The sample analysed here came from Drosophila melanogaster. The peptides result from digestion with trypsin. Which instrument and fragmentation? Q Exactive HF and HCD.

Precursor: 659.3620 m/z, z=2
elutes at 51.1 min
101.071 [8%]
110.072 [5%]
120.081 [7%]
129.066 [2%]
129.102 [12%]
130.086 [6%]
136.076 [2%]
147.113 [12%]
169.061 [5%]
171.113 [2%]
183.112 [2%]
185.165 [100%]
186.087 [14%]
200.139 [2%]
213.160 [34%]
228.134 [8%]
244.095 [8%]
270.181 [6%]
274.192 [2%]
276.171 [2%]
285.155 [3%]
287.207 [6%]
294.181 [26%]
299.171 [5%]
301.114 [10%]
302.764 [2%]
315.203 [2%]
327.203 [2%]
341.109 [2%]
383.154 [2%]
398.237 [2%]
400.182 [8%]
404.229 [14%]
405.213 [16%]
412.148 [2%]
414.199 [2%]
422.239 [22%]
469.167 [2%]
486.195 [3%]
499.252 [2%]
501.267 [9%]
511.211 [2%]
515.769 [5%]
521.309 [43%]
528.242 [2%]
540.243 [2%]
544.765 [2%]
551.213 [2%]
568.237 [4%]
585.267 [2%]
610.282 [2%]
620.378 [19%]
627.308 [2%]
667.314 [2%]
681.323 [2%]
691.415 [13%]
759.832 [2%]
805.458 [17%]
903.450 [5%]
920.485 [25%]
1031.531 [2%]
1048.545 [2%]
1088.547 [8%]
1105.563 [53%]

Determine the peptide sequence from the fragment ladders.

The uncharged mass of the precursor at m/z 659.3620 (2+) is 1316.709 Da.

Reading the y ions from the C-terminus, with water plus a proton (19.018) as the start:
y1 147.113: +128.095 = K
y2 294.181: +147.068 = F
y3 422.239: +128.058 = Q
y4 521.309: +99.070 = V
y5 620.378: +99.069 = V
y6 691.415: +71.037 = A
y7 805.458: +114.043 = N
y8 920.485: +115.027 = D
y9 1048.545: +128.060 = Q
y10 1105.563: +57.018 = G
From the final y ion to the full peptide (MH+): 212.15 = a gap that fits L/I + V (order open)

b series, read from the N-terminus, beginning at a proton (1.007):
b2 213.160: +212.153 = a gap that fits L/I + V (order open)
b3 270.181: +57.021 = G
b4 398.237: +128.056 = Q
b6 627.308: +229.071 = a gap that fits D + N (order open)

That gives [gap 212.153]GQDNAVVQFK; these steps do not settle the rest.

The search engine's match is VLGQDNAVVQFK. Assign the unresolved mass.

VL weighs 212.152, for the gap of 212.153.
Whole peptide: calculated 1316.709 Da, measured 1316.709.

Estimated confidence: secure, 99%
Fragment assignments: 101.07 is Q immonium | 120.08 is F immonium | 129.10 is y1-18 | 130.09 is y1-17 | 147.11 is y1 | 171.11 is LG internal | 185.17 is a2 | 186.09 is GQ internal | 200.14 is VQ-28 internal | 213.16 is b2 | 228.13 is VQ internal | 244.10 is QD internal | 270.18 is b3 | 276.17 is y2-18 | 285.16 is NAV internal | 294.18 is y2 | 299.17 is LGQ internal | 301.11 is GQD internal | 327.20 is VVQ internal | 398.24 is b4 | 400.18 is DNAV internal | 404.23 is y3-18 | 405.21 is y3-17 | 414.20 is LGQD internal | 422.24 is y3 | 515.77 is y9-18^2+ | 521.31 is y4 | 610.28 is b6-17 | 620.38 is y5 | 627.31 is b6 | 681.32 is b7-17 | 691.42 is y6 | 805.46 is y7 | 903.45 is y8-17 | 920.49 is y8 | 1048.55 is y9 | 1088.55 is y10-17 | 1105.56 is y10